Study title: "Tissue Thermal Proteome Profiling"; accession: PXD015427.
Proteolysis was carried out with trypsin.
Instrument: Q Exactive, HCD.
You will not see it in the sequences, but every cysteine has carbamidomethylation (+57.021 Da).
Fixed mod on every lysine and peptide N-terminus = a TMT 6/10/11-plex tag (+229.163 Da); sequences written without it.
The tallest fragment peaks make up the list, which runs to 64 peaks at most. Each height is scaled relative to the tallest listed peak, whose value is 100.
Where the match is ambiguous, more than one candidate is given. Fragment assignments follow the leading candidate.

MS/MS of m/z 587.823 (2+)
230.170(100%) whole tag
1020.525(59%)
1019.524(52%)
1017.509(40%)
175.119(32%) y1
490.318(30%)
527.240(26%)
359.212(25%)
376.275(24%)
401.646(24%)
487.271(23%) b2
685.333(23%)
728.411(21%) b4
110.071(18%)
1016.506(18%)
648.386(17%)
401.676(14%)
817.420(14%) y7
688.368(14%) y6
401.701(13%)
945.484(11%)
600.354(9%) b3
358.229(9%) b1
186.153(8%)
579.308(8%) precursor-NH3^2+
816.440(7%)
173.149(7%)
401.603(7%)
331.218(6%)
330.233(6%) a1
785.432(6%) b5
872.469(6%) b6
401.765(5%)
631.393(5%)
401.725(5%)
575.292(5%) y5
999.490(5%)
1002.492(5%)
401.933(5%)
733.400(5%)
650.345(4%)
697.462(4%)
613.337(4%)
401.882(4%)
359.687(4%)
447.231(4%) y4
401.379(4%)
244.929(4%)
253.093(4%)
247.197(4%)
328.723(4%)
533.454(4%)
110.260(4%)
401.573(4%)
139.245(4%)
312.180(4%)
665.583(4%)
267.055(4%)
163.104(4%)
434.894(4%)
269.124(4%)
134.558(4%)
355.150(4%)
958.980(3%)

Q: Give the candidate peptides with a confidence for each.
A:
* QELQGSQR (confidence 0.99)

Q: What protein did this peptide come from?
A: Ciliary rootlet coiled-coil, rootletin (Crocc, A0A8I5ZN13), residues 1345 to 1352; number of other genes with the same peptide: 1.

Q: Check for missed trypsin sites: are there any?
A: No, none.

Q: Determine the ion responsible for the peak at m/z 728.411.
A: Peak at m/z 728.411, assigned b4: the first 4 residues (QELQ), charge 1+.

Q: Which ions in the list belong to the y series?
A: y1, y4, y5, y6 and y7.